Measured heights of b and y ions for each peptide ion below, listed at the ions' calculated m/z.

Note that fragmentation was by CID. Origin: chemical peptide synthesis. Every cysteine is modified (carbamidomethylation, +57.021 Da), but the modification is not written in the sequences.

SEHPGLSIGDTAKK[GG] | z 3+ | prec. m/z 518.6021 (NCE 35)
mass 217.082; ab 8; annotation b_2
mass 226.100; ab 1; annotation b_4 2+
mass 261.156; ab 14; annotation y_1
mass 281.171; ab 13; annotation y_4 2+
mass 311.153; ab 2; annotation b_6 2+
mass 338.685; ab 19; annotation y_5 2+
mass 354.141; ab 19; annotation b_3
mass 354.669; ab 10; annotation b_7 2+
mass 367.196; ab 32; annotation y_6 2+
mass 389.251; ab 21; annotation y_2
mass 411.211; ab 48; annotation b_8 2+
mass 423.738; ab 28; annotation y_7 2+
mass 439.722; ab 29; annotation b_9 2+
mass 451.194; ab 2; annotation b_4
mass 460.288; ab 48; annotation y_3
mass 467.254; ab 13; annotation y_8 2+
mass 497.235; ab 40; annotation b_10 2+
mass 508.215; ab 6; annotation b_5
mass 523.796; ab 1; annotation y_9 2+
mass 547.759; ab 32; annotation b_11 2+
mass 552.306; ab 1; annotation y_10 2+
mass 561.336; ab 41; annotation y_4
mass 583.278; ab 8; annotation b_12 2+
mass 600.833; ab 28; annotation y_11 2+
mass 621.299; ab 21; annotation b_6
mass 647.325; ab 11; annotation b_13 2+
mass 669.362; ab 25; annotation y_12 2+
mass 676.362; ab 56; annotation y_5
mass 708.331; ab 45; annotation b_7
mass 733.384; ab 100; annotation y_6
mass 821.415; ab 34; annotation b_8
mass 846.468; ab 3; annotation y_7
mass 878.437; ab 9; annotation b_9
mass 993.464; ab 6; annotation b_10
mass 1165.548; ab 4; annotation b_12

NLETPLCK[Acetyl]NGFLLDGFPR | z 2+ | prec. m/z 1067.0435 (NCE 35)
mass 357.177; ab 3; annotation b_3
mass 419.240; ab 2; annotation y_3
mass 458.225; ab 11; annotation b_4
mass 476.262; ab 31; annotation y_4
mass 591.289; ab 23; annotation y_5
mass 668.361; ab 2; annotation b_6
mass 704.373; ab 25; annotation y_6
mass 733.366; ab 7; annotation y_12 2+
mass 771.903; ab 2; annotation b_13 2+
mass 789.909; ab 2; annotation y_13 2+
mass 817.457; ab 24; annotation y_7
mass 828.392; ab 3; annotation b_7
mass 829.416; ab 8; annotation b_14 2+
mass 838.435; ab 100; annotation y_14 2+
mass 888.959; ab 84; annotation y_15 2+
mass 931.461; ab 3; annotation b_16 2+
mass 953.480; ab 13; annotation y_16 2+
mass 964.525; ab 8; annotation y_8
mass 979.988; ab 6; annotation b_17 2+
mass 998.498; ab 13; annotation b_8
mass 1010.022; ab 7; annotation y_17 2+
mass 1021.547; ab 26; annotation y_9
mass 1112.541; ab 5; annotation b_9
mass 1135.589; ab 19; annotation y_10
mass 1169.562; ab 2; annotation b_10
mass 1305.695; ab 13; annotation y_11
mass 1316.630; ab 8; annotation b_11
mass 1429.714; ab 8; annotation b_12
mass 1465.726; ab 13; annotation y_12
mass 1542.798; ab 9; annotation b_13
mass 1657.825; ab 9; annotation b_14
mass 1675.862; ab 37; annotation y_14
mass 1776.910; ab 7; annotation y_15
mass 1861.915; ab 7; annotation b_16
mass 1958.968; ab 1; annotation b_17

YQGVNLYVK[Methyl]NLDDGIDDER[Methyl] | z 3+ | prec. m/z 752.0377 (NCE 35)
mass 274.619; ab 2; annotation y_4 2+
mass 292.129; ab 7; annotation b_2
mass 318.177; ab 6; annotation y_2
mass 349.151; ab 2; annotation b_3
mass 433.204; ab 1; annotation y_3
mass 448.219; ab 2; annotation b_4
mass 548.231; ab 5; annotation y_4
mass 597.319; ab 2; annotation b_10 2+
mass 653.861; ab 4; annotation b_11 2+
mass 659.318; ab 4; annotation y_11 2+
mass 661.315; ab 1; annotation y_5
mass 675.346; ab 2; annotation b_6
mass 708.852; ab 4; annotation y_12 2+
mass 711.375; ab 7; annotation b_12 2+
mass 718.337; ab 7; annotation y_6
mass 768.888; ab 3; annotation b_13 2+
mass 790.384; ab 6; annotation y_13 2+
mass 797.399; ab 1; annotation b_14 2+
mass 833.364; ab 7; annotation y_7
mass 838.409; ab 1; annotation b_7
mass 846.926; ab 4; annotation y_14 2+
mass 853.941; ab 2; annotation b_15 2+
mass 903.947; ab 21; annotation y_15 2+
mass 911.455; ab 1; annotation b_16 2+
mass 937.478; ab 1; annotation b_8
mass 948.391; ab 7; annotation y_8
mass 953.481; ab 4; annotation y_16 2+
mass 968.968; ab 8; annotation b_17 2+
mass 981.992; ab 100; annotation y_17 2+
mass 1046.021; ab 1; annotation y_18 2+
mass 1061.475; ab 1; annotation y_9
mass 1175.517; ab 1; annotation y_10

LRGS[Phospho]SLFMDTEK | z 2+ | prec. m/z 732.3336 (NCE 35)
mass 270.192; ab 8; annotation b_2
mass 276.155; ab 8; annotation y_2
mass 327.214; ab 13; annotation b_3
mass 377.203; ab 100; annotation y_3
mass 421.202; ab 5; annotation b_7 2+
mass 442.215; ab 3; annotation y_7 2+
mass 486.722; ab 11; annotation b_8 2+
mass 492.230; ab 29; annotation y_4
mass 494.212; ab 5; annotation b_4
mass 544.236; ab 55; annotation b_9 2+
mass 569.230; ab 15; annotation y_9 2+
mass 581.244; ab 10; annotation b_5
mass 594.760; ab 5; annotation b_10 2+
mass 597.741; ab 8; annotation y_10 2+
mass 623.271; ab 78; annotation y_5
mass 659.281; ab 26; annotation b_11 2+
mass 675.792; ab 26; annotation y_11 2+
mass 694.328; ab 18; annotation b_6
mass 770.339; ab 38; annotation y_6
mass 841.397; ab 39; annotation b_7
mass 883.423; ab 74; annotation y_7
mass 970.455; ab 14; annotation y_8
mass 972.437; ab 39; annotation b_8
mass 1087.464; ab 75; annotation b_9
mass 1137.453; ab 2; annotation y_9
mass 1188.512; ab 12; annotation b_10
mass 1194.475; ab 28; annotation y_10
mass 1317.554; ab 22; annotation b_11

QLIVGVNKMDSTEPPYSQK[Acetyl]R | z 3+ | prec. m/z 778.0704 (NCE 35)
mass 345.224; ab 1; annotation y_2
mass 355.234; ab 3; annotation b_3
mass 410.719; ab 6; annotation y_6 2+
mass 454.302; ab 2; annotation b_4
mass 459.246; ab 100; annotation y_7 2+
mass 473.283; ab 2; annotation y_3
mass 511.324; ab 1; annotation b_5
mass 549.802; ab 1; annotation b_10 2+
mass 560.315; ab 6; annotation y_4
mass 593.318; ab 3; annotation b_11 2+
mass 610.392; ab 3; annotation b_6
mass 617.807; ab 4; annotation y_10 2+
mass 643.842; ab 2; annotation b_12 2+
mass 675.320; ab 2; annotation y_11 2+
mass 708.364; ab 22; annotation b_13 2+
mass 723.378; ab 4; annotation y_5
mass 724.435; ab 2; annotation b_7
mass 740.840; ab 2; annotation y_12 2+
mass 756.890; ab 3; annotation b_14 2+
mass 820.431; ab 11; annotation y_6
mass 852.530; ab 1; annotation b_8
mass 861.909; ab 4; annotation y_14 2+
mass 886.948; ab 1; annotation b_16 2+
mass 911.444; ab 2; annotation y_15 2+
mass 917.484; ab 54; annotation y_7
mass 930.464; ab 1; annotation b_17 2+
mass 939.954; ab 14; annotation y_16 2+
mass 989.489; ab 14; annotation y_17 2+
mass 1046.526; ab 19; annotation y_8
mass 1079.546; ab 2; annotation b_19 2+
mass 1098.598; ab 1; annotation b_10
mass 1102.573; ab 2; annotation y_19 2+
mass 1234.606; ab 2; annotation y_10
mass 1286.677; ab 1; annotation b_12
mass 1415.720; ab 17; annotation b_13

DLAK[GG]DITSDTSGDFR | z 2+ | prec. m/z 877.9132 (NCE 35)
mass 300.155; ab 4; annotation b_3
mass 322.187; ab 42; annotation y_2
mass 437.214; ab 6; annotation y_3
mass 442.691; ab 2; annotation y_8 2+
mass 494.236; ab 11; annotation y_4
mass 542.293; ab 26; annotation b_4
mass 581.268; ab 19; annotation y_5
mass 657.320; ab 15; annotation b_5
mass 659.810; ab 2; annotation b_12 2+
mass 682.315; ab 45; annotation y_6
mass 728.339; ab 47; annotation y_12 2+
mass 763.858; ab 41; annotation y_13 2+
mass 770.404; ab 30; annotation b_6
mass 790.857; ab 1; annotation b_14 2+
mass 797.342; ab 28; annotation y_7
mass 820.400; ab 58; annotation y_14 2+
mass 871.452; ab 2; annotation b_7
mass 884.374; ab 24; annotation y_8
mass 958.484; ab 10; annotation b_8
mass 985.422; ab 100; annotation y_9
mass 1073.511; ab 15; annotation b_9
mass 1098.506; ab 37; annotation y_10
mass 1174.559; ab 9; annotation b_10
mass 1213.533; ab 79; annotation y_11
mass 1261.591; ab 6; annotation b_11
mass 1318.612; ab 3; annotation b_12
mass 1433.639; ab 23; annotation b_13
mass 1455.671; ab 5; annotation y_12
mass 1526.708; ab 2; annotation y_13
mass 1580.708; ab 6; annotation b_14

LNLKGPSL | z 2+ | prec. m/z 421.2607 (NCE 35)
mass 132.102; ab 12; annotation y_1
mass 219.134; ab 7; annotation y_2
mass 228.134; ab 51; annotation b_2
mass 307.697; ab 33; annotation y_6 2+
mass 312.197; ab 3; annotation b_6 2+
mass 316.187; ab 2; annotation y_3
mass 341.218; ab 29; annotation b_3
mass 355.713; ab 21; annotation b_7 2+
mass 364.719; ab 18; annotation y_7 2+
mass 373.208; ab 17; annotation y_4
mass 469.313; ab 5; annotation b_4
mass 501.303; ab 36; annotation y_5
mass 526.335; ab 2; annotation b_5
mass 614.387; ab 100; annotation y_6
mass 623.388; ab 4; annotation b_6
mass 710.420; ab 37; annotation b_7
mass 728.430; ab 20; annotation y_7

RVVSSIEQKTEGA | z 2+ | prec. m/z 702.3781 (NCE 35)
mass 256.177; ab 2; annotation b_2
mass 355.245; ab 9; annotation b_3
mass 377.167; ab 6; annotation y_4
mass 381.685; ab 1; annotation y_7 2+
mass 386.222; ab 2; annotation b_7 2+
mass 442.277; ab 5; annotation b_4
mass 505.262; ab 16; annotation y_5
mass 514.298; ab 8; annotation b_9 2+
mass 525.259; ab 5; annotation y_10 2+
mass 529.309; ab 8; annotation b_5
mass 564.822; ab 45; annotation b_10 2+
mass 574.793; ab 2; annotation y_11 2+
mass 624.328; ab 2; annotation y_12 2+
mass 629.344; ab 100; annotation b_11 2+
mass 633.320; ab 13; annotation y_6
mass 642.393; ab 37; annotation b_6
mass 657.854; ab 25; annotation b_12 2+
mass 762.363; ab 7; annotation y_7
mass 771.436; ab 68; annotation b_7
mass 875.447; ab 3; annotation y_8
mass 899.495; ab 63; annotation b_8
mass 962.479; ab 4; annotation y_9
mass 1027.589; ab 58; annotation b_9
mass 1049.511; ab 4; annotation y_10
mass 1128.637; ab 5; annotation b_10
mass 1148.579; ab 1; annotation y_11
mass 1247.648; ab 2; annotation y_12
mass 1257.680; ab 3; annotation b_11

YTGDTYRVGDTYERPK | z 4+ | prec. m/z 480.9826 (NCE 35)
mass 265.118; ab 7; annotation b_2
mass 397.214; ab 9; annotation y_6 2+
mass 461.905; ab 1; annotation y_11 3+
mass 495.588; ab 6; annotation y_12 3+
mass 529.309; ab 3; annotation y_4
mass 533.930; ab 2; annotation y_13 3+
mass 552.937; ab 100; annotation y_14 3+
mass 564.751; ab 2; annotation b_10 2+
mass 586.620; ab 27; annotation y_15 3+
mass 692.373; ab 2; annotation y_5
mass 742.878; ab 2; annotation y_12 2+

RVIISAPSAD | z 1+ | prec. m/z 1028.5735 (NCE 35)
mass 369.261; ab 2; annotation b_3
mass 389.167; ab 7; annotation y_4
mass 460.204; ab 3; annotation y_5
mass 482.345; ab 7; annotation b_4
mass 569.377; ab 10; annotation b_5
mass 640.414; ab 28; annotation b_6
mass 737.467; ab 5; annotation b_7
mass 824.499; ab 20; annotation b_8
mass 895.536; ab 100; annotation b_9

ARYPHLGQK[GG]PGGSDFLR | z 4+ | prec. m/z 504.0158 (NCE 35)
mass 175.119; ab 8; annotation y_1
mass 228.146; ab 5; annotation b_2
mass 244.634; ab 3; annotation b_4 2+
mass 275.653; ab 2; annotation y_4 2+
mass 288.203; ab 12; annotation y_2
mass 308.500; ab 3; annotation b_8 3+
mass 313.164; ab 88; annotation b_5 2+
mass 319.169; ab 5; annotation y_5 2+
mass 347.680; ab 3; annotation y_6 2+
mass 364.193; ab 13; annotation y_9 3+
mass 369.706; ab 69; annotation b_6 2+
mass 376.190; ab 2; annotation y_7 2+
mass 389.212; ab 72; annotation b_9 3+
mass 391.209; ab 11; annotation b_3
mass 398.217; ab 17; annotation b_7 2+
mass 406.879; ab 11; annotation y_10 3+
mass 421.563; ab 79; annotation b_10 3+
mass 424.717; ab 78; annotation y_8 2+
mass 425.886; ab 41; annotation y_11 3+
mass 435.271; ab 74; annotation y_3
mass 440.570; ab 100; annotation b_11 3+
mass 459.578; ab 76; annotation b_12 3+
mass 462.246; ab 61; annotation b_8 2+
mass 463.581; ab 17; annotation y_12 3+
mass 488.262; ab 35; annotation b_4
mass 488.588; ab 31; annotation b_13 3+
mass 509.267; ab 2; annotation y_13 3+
mass 526.931; ab 43; annotation b_14 3+
mass 541.618; ab 20; annotation y_14 3+
mass 545.786; ab 30; annotation y_9 2+
mass 550.298; ab 51; annotation y_4
mass 575.953; ab 9; annotation b_15 3+
mass 583.315; ab 82; annotation b_9 2+
mass 595.973; ab 9; annotation y_15 3+
mass 609.815; ab 16; annotation y_10 2+
mass 613.648; ab 10; annotation b_16 3+
mass 625.320; ab 73; annotation b_5
mass 631.841; ab 4; annotation b_10 2+
mass 637.330; ab 53; annotation y_5
mass 638.326; ab 64; annotation y_11 2+
mass 648.006; ab 4; annotation y_16 3+
mass 660.352; ab 16; annotation b_11 2+
mass 688.863; ab 12; annotation b_12 2+
mass 694.352; ab 98; annotation y_6
mass 732.379; ab 3; annotation b_13 2+
mass 738.405; ab 10; annotation b_6
mass 751.373; ab 41; annotation y_7
mass 763.397; ab 2; annotation y_13 2+
mass 789.892; ab 2; annotation b_14 2+
mass 795.426; ab 4; annotation b_7
mass 848.426; ab 83; annotation y_8
mass 863.426; ab 3; annotation b_15 2+
mass 923.485; ab 4; annotation b_8
mass 1090.564; ab 2; annotation y_9

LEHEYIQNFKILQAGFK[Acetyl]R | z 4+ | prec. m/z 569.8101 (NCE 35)
mass 243.134; ab 2; annotation b_2
mass 246.650; ab 6; annotation y_3 2+
mass 275.161; ab 11; annotation y_4 2+
mass 310.679; ab 18; annotation y_5 2+
mass 336.653; ab 1; annotation b_5 2+
mass 345.224; ab 20; annotation y_2
mass 374.709; ab 4; annotation y_6 2+
mass 380.193; ab 8; annotation b_3
mass 393.195; ab 7; annotation b_6 2+
mass 417.252; ab 2; annotation y_10 3+
mass 431.251; ab 2; annotation y_7 2+
mass 434.887; ab 4; annotation b_10 3+
mass 455.266; ab 4; annotation y_11 3+
mass 457.224; ab 31; annotation b_7 2+
mass 472.582; ab 2; annotation b_11 3+
mass 487.793; ab 2; annotation y_8 2+
mass 492.293; ab 46; annotation y_3
mass 497.953; ab 14; annotation y_12 3+
mass 509.235; ab 4; annotation b_4
mass 510.277; ab 7; annotation b_12 3+
mass 514.246; ab 9; annotation b_8 2+
mass 535.647; ab 5; annotation y_13 3+
mass 549.314; ab 64; annotation y_4
mass 551.840; ab 19; annotation y_9 2+
mass 552.963; ab 100; annotation b_13 3+
mass 576.642; ab 8; annotation b_14 3+
mass 587.780; ab 10; annotation b_9 2+
mass 590.002; ab 10; annotation y_14 3+
mass 595.649; ab 22; annotation b_15 3+
mass 620.352; ab 56; annotation y_5
mass 625.374; ab 13; annotation y_10 2+
mass 633.016; ab 1; annotation y_15 3+
mass 644.672; ab 5; annotation b_16 3+
mass 651.828; ab 3; annotation b_10 2+
mass 672.299; ab 9; annotation b_5
mass 678.702; ab 4; annotation y_16 3+
mass 682.396; ab 62; annotation y_11 2+
mass 701.374; ab 2; annotation b_17 3+
mass 708.370; ab 16; annotation b_11 2+
mass 721.716; ab 2; annotation y_17 3+
mass 746.425; ab 20; annotation y_12 2+
mass 748.410; ab 4; annotation y_6
mass 764.912; ab 32; annotation b_12 2+
mass 785.383; ab 13; annotation b_6
mass 802.967; ab 1; annotation y_13 2+
mass 828.941; ab 57; annotation b_13 2+
mass 864.459; ab 24; annotation b_14 2+
mass 884.499; ab 3; annotation y_14 2+
mass 892.970; ab 15; annotation b_15 2+
mass 913.441; ab 4; annotation b_7
mass 1027.484; ab 1; annotation b_8
mass 1174.553; ab 2; annotation b_9

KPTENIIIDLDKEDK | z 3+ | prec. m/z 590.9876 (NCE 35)
mass 226.155; ab 5; annotation b_2
mass 228.626; ab 1; annotation b_4 2+
mass 260.142; ab 5; annotation y_4 2+
mass 262.140; ab 11; annotation y_2
mass 285.648; ab 1; annotation b_5 2+
mass 342.190; ab 3; annotation b_6 2+
mass 374.198; ab 5; annotation y_6 2+
mass 391.182; ab 3; annotation y_3
mass 398.732; ab 2; annotation b_7 2+
mass 431.711; ab 4; annotation y_7 2+
mass 455.274; ab 2; annotation b_8 2+
mass 456.245; ab 2; annotation b_4
mass 488.253; ab 19; annotation y_8 2+
mass 512.787; ab 6; annotation b_9 2+
mass 519.277; ab 11; annotation y_4
mass 544.795; ab 8; annotation y_9 2+
mass 569.329; ab 18; annotation b_10 2+
mass 570.288; ab 11; annotation b_5
mass 601.337; ab 2; annotation y_10 2+
mass 626.843; ab 1; annotation b_11 2+
mass 634.304; ab 13; annotation y_5
mass 658.359; ab 4; annotation y_11 2+
mass 683.372; ab 28; annotation b_6
mass 690.890; ab 3; annotation b_12 2+
mass 722.880; ab 2; annotation y_12 2+
mass 747.388; ab 15; annotation y_6
mass 755.412; ab 34; annotation b_13 2+
mass 773.404; ab 13; annotation y_13 2+
mass 796.456; ab 15; annotation b_7
mass 812.925; ab 27; annotation b_14 2+
mass 821.930; ab 100; annotation y_14 2+
mass 862.415; ab 21; annotation y_7
mass 909.540; ab 4; annotation b_8
mass 975.499; ab 23; annotation y_8
mass 1024.567; ab 4; annotation b_9
mass 1088.583; ab 3; annotation y_9
mass 1252.678; ab 4; annotation b_11

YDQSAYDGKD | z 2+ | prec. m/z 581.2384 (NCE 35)
mass 262.140; ab 7; annotation y_2
mass 279.098; ab 43; annotation b_2
mass 319.161; ab 43; annotation y_3
mass 378.164; ab 8; annotation y_7 2+
mass 407.156; ab 34; annotation b_3
mass 434.188; ab 56; annotation y_4
mass 442.193; ab 31; annotation y_8 2+
mass 494.188; ab 23; annotation b_4
mass 499.707; ab 5; annotation y_9 2+
mass 514.720; ab 18; annotation b_9 2+
mass 565.225; ab 49; annotation b_5
mass 597.251; ab 93; annotation y_5
mass 668.289; ab 48; annotation y_6
mass 728.289; ab 36; annotation b_6
mass 755.321; ab 100; annotation y_7
mass 843.316; ab 31; annotation b_7
mass 883.379; ab 57; annotation y_8
mass 900.337; ab 8; annotation b_8
mass 998.406; ab 11; annotation y_9
mass 1028.432; ab 7; annotation b_9